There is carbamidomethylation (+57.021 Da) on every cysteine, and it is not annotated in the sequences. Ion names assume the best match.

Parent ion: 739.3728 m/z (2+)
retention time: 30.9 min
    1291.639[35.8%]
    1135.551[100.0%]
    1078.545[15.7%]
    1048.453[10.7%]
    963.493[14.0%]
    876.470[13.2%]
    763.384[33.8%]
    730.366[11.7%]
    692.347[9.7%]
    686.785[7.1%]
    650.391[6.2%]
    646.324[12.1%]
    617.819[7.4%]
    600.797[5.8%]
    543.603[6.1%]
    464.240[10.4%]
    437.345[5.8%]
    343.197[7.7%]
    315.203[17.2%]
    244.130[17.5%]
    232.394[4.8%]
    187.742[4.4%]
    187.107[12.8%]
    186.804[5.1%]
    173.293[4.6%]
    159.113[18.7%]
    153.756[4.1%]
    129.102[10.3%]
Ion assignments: y4 = 464.240; y6 +EV = 692.347; y7 +A = 763.384; y8 +I = 876.470; y9 +S = 963.493; y11 +GD = 1135.551; y12 2+ +V = 617.819; y13 +G = 1291.639; y13 2+ = 646.324; b2 +SV = 187.107; b3 +G = 244.130; b4 +V = 343.197; y1-H2O = 129.102; a2 = 159.113; a4 = 315.203; prec-H2O 2+ = 730.366
ID: SVGVGDSIAEVESTK (very strong, 99%)
Modified residues: none | Formula: C61H104N16O26 | Intensity explained: 81% | Cleavages seen: 8 of 14 | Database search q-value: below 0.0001 | Protein match: Glycine cleavage system H protein (gcvH1, A0A0D8FYA8) | Position in protein: 62-76 | Protein's organism: Ferrimicrobium acidiphilum | Residues the ladder does not order: S1-V2, G5-D6, E10-V11, E12-K15

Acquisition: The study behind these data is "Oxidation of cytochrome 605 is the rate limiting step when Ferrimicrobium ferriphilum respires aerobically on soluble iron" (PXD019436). Species of origin: Ferrimicrobium acidiphilum DSM 19497. Sample details: strain: DSM 19497; material: cells. The enzyme used for digestion was trypsin. Setup: Orbitrap Fusion, HCD.